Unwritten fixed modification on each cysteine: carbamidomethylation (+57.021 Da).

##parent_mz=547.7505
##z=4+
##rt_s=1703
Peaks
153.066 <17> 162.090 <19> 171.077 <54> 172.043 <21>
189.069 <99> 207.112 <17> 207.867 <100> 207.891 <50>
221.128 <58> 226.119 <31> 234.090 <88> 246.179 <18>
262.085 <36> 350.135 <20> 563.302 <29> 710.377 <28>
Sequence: CTFSDMVNKGSNHFESTVK (confidence 60%) / something else (confidence 40%)
Ions assigned: a2 (234.090) | y2 (246.179) | b2 (262.085) | int(FSD) (350.135) | y5 (563.302) | y6 (710.377)

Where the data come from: Sample details: organism: Hemiscolopendra marginata; material: whole venom; extract: tryptic digest with spiked E. coli protein standards. Peptides were generated by digestion with trypsin. MS used: Q Exactive HF.